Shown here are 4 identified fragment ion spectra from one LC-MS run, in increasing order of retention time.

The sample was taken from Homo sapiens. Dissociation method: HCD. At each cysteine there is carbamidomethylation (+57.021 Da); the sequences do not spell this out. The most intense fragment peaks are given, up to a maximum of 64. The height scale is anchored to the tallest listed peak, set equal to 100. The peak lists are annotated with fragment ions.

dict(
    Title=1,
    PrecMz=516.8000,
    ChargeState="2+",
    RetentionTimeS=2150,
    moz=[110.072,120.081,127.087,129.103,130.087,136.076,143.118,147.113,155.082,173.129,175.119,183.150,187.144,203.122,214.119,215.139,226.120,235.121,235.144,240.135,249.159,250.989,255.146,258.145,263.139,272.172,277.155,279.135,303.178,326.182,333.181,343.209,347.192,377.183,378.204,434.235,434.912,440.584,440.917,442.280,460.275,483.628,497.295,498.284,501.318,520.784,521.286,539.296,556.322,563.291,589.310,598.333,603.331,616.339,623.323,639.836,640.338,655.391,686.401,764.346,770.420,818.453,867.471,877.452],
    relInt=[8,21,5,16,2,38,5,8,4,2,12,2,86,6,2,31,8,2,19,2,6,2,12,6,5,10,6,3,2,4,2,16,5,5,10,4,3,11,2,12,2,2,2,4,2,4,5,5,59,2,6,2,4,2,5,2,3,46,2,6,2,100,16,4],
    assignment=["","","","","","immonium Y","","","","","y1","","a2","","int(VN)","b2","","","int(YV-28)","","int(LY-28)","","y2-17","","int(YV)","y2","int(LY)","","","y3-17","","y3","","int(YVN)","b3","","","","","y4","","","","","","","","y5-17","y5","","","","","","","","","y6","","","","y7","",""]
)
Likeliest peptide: TLYVNVAPR
Estimated probability: 90%
Mass error: +8.8 ppm | Bonds covered: 7 of 8 | Residues whose order the peaks leave open: T1-L2

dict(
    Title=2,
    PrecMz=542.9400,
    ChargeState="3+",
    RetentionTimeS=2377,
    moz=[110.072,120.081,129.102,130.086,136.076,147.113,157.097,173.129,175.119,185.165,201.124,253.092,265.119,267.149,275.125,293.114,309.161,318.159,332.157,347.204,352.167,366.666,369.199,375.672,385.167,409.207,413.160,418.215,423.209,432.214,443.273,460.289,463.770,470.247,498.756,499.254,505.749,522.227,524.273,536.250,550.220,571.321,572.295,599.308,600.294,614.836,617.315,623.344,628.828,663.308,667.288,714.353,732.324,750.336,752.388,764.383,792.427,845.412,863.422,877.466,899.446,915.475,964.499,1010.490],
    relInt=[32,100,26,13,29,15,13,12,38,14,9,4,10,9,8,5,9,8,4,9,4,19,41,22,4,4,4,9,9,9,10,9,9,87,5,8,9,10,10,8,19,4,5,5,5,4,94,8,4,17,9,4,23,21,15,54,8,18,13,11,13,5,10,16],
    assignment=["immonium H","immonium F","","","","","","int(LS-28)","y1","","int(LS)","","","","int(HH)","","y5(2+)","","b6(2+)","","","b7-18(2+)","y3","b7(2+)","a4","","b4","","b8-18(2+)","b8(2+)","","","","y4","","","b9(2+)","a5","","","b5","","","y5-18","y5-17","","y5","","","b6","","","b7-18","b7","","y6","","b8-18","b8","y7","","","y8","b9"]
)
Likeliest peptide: GSMHHLSLFFTGHR
Estimated probability: 99%
Mass error: +5.9 ppm | Bonds covered: 9 of 13 | Residues whose order the peaks leave open: G1-H4, G12-H13

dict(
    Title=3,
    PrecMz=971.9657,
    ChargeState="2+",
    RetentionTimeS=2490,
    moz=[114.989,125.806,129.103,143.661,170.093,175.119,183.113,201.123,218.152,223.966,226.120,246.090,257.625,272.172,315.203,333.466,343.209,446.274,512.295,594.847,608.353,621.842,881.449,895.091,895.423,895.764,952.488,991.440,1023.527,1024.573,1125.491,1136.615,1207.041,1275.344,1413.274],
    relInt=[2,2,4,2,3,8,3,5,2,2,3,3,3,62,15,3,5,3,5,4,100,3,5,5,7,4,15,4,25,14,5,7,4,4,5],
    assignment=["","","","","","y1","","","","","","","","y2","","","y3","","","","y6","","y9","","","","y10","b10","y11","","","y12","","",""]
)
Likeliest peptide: DTMSSGDLLAATGDPPAAPR
Estimated probability: 90%
Mass error: +3.4 ppm | Bonds covered: 8 of 19 | Residues whose order the peaks leave open: D1-L8, T12-D14, P15-A17

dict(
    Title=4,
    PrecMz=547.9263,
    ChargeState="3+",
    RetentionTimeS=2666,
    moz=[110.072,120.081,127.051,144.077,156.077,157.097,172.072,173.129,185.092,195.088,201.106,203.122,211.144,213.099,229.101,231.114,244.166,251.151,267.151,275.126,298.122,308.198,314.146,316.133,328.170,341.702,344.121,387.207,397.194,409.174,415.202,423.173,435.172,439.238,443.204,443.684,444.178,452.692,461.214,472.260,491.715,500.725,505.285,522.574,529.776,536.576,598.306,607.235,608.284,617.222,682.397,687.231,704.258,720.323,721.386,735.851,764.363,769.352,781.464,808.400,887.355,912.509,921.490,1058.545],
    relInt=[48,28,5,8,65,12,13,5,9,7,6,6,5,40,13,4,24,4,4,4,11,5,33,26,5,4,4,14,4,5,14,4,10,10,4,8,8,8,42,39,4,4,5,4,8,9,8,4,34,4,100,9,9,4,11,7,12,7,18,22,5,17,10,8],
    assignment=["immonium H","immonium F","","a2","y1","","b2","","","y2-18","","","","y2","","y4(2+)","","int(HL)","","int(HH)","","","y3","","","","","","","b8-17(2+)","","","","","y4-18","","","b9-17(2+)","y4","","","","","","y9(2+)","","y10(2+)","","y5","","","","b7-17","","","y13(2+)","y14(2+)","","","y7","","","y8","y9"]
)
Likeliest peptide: NGGSMHHLSLFFTGH
Estimated probability: 99%
Mass error: +3.2 ppm | Bonds covered: 11 of 14 | Residues whose order the peaks leave open: G3-M5, S9-L10